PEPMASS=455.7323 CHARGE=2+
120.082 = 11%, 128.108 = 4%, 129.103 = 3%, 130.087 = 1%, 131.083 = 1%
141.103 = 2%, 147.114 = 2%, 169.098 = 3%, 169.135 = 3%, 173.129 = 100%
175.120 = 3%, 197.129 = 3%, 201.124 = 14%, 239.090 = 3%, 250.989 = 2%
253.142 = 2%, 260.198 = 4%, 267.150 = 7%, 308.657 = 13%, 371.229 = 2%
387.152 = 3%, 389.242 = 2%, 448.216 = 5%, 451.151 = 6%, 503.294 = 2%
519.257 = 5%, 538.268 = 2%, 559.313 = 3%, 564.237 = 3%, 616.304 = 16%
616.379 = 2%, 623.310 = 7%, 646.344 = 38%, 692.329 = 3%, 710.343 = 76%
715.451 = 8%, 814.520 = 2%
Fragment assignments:
129.103: y1-18
130.087: y1-17
147.114: y1
173.129: a2
201.124: b2
260.198: y2
371.229: y3-18
389.242: y3
451.151: int SSM[Oxidation]E
559.313: y5-64
623.310: y5
646.344: y6-64
692.329: y6-18
710.343: y6
Assignment: SISSM[Oxidation]ELK (confident)
PTMs: oxidation on M5
Calculated mass: 909.4477 Da
Mass error: +2.5 ppm
Intensity explained: 71%
Backbone bonds with an ion: 5 of 7
Neutral mass: 909.450 Da
Residues the ladder does not order: S1-I2, S4-M5

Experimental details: Material from Homo sapiens was analysed. Peptides were produced with trypsin as the protease. The method of fragmentation was HCD.